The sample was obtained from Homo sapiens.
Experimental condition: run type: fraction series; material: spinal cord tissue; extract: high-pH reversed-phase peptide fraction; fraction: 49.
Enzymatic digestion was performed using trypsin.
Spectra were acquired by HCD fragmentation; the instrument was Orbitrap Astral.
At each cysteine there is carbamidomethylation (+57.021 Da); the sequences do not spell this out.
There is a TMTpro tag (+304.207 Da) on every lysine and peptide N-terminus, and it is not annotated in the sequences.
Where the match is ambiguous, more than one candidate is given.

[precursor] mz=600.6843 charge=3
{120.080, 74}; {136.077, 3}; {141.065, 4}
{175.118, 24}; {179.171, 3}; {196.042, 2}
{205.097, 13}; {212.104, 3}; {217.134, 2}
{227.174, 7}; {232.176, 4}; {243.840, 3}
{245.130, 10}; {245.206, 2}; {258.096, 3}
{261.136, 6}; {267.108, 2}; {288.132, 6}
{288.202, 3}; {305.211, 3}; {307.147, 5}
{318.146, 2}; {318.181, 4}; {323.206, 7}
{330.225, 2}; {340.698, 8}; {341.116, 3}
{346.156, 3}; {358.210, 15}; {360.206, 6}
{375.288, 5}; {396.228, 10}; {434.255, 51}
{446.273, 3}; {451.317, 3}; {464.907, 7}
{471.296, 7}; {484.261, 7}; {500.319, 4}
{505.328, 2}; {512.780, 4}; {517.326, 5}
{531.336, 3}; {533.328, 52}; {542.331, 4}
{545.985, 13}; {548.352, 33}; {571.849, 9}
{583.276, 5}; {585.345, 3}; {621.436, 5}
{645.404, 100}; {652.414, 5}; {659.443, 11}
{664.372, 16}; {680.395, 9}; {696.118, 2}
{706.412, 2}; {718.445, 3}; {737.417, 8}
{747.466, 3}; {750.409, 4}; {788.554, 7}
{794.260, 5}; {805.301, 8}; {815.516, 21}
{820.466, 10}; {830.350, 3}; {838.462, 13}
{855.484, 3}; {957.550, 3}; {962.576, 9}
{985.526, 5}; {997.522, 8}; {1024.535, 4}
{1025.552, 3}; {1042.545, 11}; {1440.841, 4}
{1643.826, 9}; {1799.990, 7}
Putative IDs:
  EVFGTFGIPFLLR (prob. 0.99)
Formula: C82[13C]7H135N17[15N]2O20; Theoretical neutral mass: 1799.0306 Da; Precursor mass error: +0.2 ppm; Cleavages seen: 11 of 12; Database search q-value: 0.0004; From protein: Ubiquitin carboxyl-terminal hydrolase 7 (USP7, Q93009); Protein positions: 998-1010; Species: Homo sapiens; Neutral mass: 1799.031 Da
Identified fragments: 645.40: y5; 120.08: immonium F; 533.33: b2; 434.26: b1; 548.35: y4; 175.12: y1; 815.52: y7; 358.21: int(IPF); 205.10: int(FG); 838.46: b5; 1042.55: b7; 962.58: y8; 680.40: b3; 737.42: b4; 323.21: y5²⁺; 471.30: int(IPFL); 227.17: int(LL); 985.53: b6; 318.18: int(FGI); 1024.54: b7-H2O; 305.21: intact tag; 288.20: y2; 505.33: a2